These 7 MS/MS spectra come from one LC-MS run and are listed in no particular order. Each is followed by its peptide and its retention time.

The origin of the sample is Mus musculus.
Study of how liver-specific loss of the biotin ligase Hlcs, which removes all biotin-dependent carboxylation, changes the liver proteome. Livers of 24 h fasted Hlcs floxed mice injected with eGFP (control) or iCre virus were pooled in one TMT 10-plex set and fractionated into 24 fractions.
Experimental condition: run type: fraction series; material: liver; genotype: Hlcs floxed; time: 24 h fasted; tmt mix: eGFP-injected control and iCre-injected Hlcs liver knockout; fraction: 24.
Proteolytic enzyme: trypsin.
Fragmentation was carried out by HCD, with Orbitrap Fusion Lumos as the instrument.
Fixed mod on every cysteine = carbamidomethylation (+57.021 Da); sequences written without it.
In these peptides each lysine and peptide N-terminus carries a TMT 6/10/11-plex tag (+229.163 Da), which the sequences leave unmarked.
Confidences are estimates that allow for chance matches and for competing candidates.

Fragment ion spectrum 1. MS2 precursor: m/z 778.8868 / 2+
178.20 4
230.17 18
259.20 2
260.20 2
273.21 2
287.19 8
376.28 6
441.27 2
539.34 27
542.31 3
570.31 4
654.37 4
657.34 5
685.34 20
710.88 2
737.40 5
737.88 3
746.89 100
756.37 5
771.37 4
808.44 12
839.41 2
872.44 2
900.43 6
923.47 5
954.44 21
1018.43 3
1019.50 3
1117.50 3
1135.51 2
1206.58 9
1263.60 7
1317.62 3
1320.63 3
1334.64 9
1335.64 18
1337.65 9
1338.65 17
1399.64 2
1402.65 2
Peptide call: GPGEDAM[Oxidation]DYK
ID confidence: firm, 99%
Peak assignments: 230.17 [tag ion], 259.20 [a1], 287.19 [b1], 376.28 [y1], 441.27 [b3], 539.34 [y2], 542.31 [a4], 570.31 [b4], 654.37 [y3], 657.34 [a5], 685.34 [b5], 737.40 [y4-CH4SO], 746.89 [prec-CH4SO++], 756.37 [b6], 808.44 [y5-CH4SO], 839.41 [b7-CH4SO], 872.44 [y5], 923.47 [y6-CH4SO], 954.44 [b8-CH4SO], 1018.43 [b8], 1117.50 [b9-CH4SO], 1206.58 [y9-CH4SO]
Elution time: 37.0 minutes

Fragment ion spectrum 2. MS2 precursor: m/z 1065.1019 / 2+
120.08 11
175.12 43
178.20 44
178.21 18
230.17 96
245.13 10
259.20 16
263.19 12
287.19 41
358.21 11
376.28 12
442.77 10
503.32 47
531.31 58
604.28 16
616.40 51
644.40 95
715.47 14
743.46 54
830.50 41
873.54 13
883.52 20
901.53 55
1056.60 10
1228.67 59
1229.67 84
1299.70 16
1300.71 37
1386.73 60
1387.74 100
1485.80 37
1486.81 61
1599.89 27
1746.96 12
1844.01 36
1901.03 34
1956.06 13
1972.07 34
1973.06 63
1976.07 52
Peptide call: GPFLVSAPLSTIINWER
ID confidence: firm, 99%
Peak assignments: 120.08 [Imm-F], 175.12 [y1], 230.17 [tag ion], 245.13 [internal PF], 259.20 [a1], 287.19 [b1], 358.21 [internal PFL], 503.32 [a3], 531.31 [b3], 604.28 [y4], 616.40 [a4], 644.40 [b4], 715.47 [a5], 743.46 [b5], 830.50 [b6], 873.54 [a7], 883.52 [b7-H2O], 901.53 [b7], 1228.67 [y10], 1229.67 [y10 isotope], 1299.70 [y11], 1386.73 [y12], 1387.74 [y12 isotope], 1485.80 [y13], 1486.81 [y13 isotope]
Elution time: 80.3 minutes

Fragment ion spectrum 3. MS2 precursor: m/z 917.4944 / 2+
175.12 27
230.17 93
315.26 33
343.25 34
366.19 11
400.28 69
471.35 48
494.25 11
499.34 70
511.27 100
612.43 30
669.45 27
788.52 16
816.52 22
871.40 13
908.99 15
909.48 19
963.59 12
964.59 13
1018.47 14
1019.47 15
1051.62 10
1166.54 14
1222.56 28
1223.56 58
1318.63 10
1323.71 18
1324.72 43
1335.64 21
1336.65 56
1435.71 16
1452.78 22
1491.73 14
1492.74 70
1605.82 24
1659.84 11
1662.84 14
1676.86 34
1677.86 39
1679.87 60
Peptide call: LGVLGFFSTGDQHAR
ID confidence: firm, 99%
Peak assignments: 175.12 [y1], 230.17 [tag ion], 315.26 [a1], 343.25 [b1], 366.19 [y3-NH3], 400.28 [b2], 471.35 [a3], 494.25 [y4-NH3], 499.34 [b3], 511.27 [y4], 612.43 [b4], 669.45 [b5], 788.52 [a6], 816.52 [b6], 871.40 [y8], 963.59 [b7], 964.59 [b7 isotope], 1018.47 [y9], 1019.47 [y9 isotope], 1222.56 [y11], 1318.63 [y12-NH3], 1323.71 [b11], 1335.64 [y12], 1491.73 [y14]
Elution time: 68.8 minutes

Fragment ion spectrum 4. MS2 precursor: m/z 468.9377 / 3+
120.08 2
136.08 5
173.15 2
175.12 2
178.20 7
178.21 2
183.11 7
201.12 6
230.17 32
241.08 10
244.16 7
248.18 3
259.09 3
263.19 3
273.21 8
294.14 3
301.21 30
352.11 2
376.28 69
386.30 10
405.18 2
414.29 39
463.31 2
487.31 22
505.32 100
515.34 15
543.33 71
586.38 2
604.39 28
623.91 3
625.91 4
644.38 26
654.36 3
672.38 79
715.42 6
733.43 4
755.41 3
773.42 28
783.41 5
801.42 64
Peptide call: ALEEEVEK
ID confidence: firm, 99%
Peak assignments: 230.17 [tag ion], 241.08 [internal EE-H2O], 244.16 [y2-H2O++], 259.09 [internal EE], 273.21 [a1], 301.21 [b1], 376.28 [y1], 386.30 [a2], 414.29 [b2], 487.31 [y2-H2O], 505.32 [y2], 515.34 [a3], 543.33 [b3], 586.38 [y3-H2O], 604.39 [y3], 644.38 [a4], 654.36 [b4-H2O], 672.38 [b4], 715.42 [y4-H2O], 733.43 [y4], 773.42 [a5], 783.41 [b5-H2O], 801.42 [b5]
Elution time: 47.1 minutes

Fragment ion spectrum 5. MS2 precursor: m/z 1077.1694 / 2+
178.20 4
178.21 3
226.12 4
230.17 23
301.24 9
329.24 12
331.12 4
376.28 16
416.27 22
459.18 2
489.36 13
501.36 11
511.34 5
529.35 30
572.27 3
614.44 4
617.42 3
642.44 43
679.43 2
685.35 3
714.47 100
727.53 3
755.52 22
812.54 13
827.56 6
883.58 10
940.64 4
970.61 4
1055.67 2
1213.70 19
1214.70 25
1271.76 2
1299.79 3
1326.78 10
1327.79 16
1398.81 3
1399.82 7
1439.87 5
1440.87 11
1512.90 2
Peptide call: VSILIGASQDLIPQLK
ID confidence: firm, 99%
Peak assignments: 226.12 [internal PQ], 230.17 [tag ion], 301.24 [a1], 329.24 [b1], 331.12 [internal SQD], 376.28 [y1], 416.27 [b2], 489.36 [y2], 501.36 [a3], 511.34 [b3-H2O], 529.35 [b3], 614.44 [a4], 617.42 [y3], 642.44 [b4], 714.47 [y4], 727.53 [a5], 755.52 [b5], 812.54 [b6], 827.56 [y5], 883.58 [b7], 940.64 [y6], 970.61 [b8], 1055.67 [y7], 1213.70 [b10], 1214.70 [b10 isotope], 1326.78 [b11], 1398.81 [y11], 1439.87 [b12]
Elution time: 78.8 minutes

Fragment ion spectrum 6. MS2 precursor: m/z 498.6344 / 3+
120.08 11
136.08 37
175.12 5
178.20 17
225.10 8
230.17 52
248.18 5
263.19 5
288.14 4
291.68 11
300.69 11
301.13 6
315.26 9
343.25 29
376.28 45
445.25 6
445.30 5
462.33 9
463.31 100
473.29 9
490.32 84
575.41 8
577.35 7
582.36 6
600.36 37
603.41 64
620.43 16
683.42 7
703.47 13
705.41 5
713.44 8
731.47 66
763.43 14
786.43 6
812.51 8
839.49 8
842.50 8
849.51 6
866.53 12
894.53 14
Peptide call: LFLQYHSK
ID confidence: firm, 99%
Peak assignments: 120.08 [Imm-F], 136.08 [Imm-Y], 225.10 [internal HS], 230.17 [tag ion], 291.68 [y3-H2O++], 300.69 [y3++], 301.13 [internal YH], 315.26 [a1], 343.25 [b1], 376.28 [y1], 445.30 [y2-H2O], 462.33 [a2], 463.31 [y2], 490.32 [b2], 575.41 [a3], 582.36 [y3-H2O], 600.36 [y3], 603.41 [b3], 703.47 [a4], 731.47 [b4], 763.43 [y4], 866.53 [a5], 894.53 [b5]
Elution time: 56.7 minutes

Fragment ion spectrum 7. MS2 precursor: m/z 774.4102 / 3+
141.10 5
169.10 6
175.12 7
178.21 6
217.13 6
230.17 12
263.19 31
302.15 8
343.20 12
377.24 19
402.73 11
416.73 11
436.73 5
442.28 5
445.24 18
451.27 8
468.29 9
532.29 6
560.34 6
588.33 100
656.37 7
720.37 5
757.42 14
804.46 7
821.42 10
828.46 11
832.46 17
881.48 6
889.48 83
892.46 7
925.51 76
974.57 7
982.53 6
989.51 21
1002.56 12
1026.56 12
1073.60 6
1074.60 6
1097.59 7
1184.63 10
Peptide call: FPNPFGLASATPATSTPM[Oxidation]IR
ID confidence: firm, 99%
Peak assignments: 141.10 [internal PA-CO], 169.10 [internal PA], 175.12 [y1], 230.17 [tag ion], 302.15 [internal PFG], 343.20 [internal LASA], 377.24 [b1], 468.29 [y4-CH4SO], 532.29 [y4], 560.34 [a3], 588.33 [b3], 656.37 [y6-CH4SO], 720.37 [y6], 757.42 [y7-CH4SO], 804.46 [a5], 821.42 [y7], 828.46 [y8-CH4SO], 832.46 [b5], 889.48 [b6], 892.46 [y8], 925.51 [y9-CH4SO], 974.57 [a7], 989.51 [y9], 1002.56 [b7], 1026.56 [y10-CH4SO], 1073.60 [b8], 1074.60 [b8 isotope], 1097.59 [y11-CH4SO], 1184.63 [y12-CH4SO]
Elution time: 69.4 minutes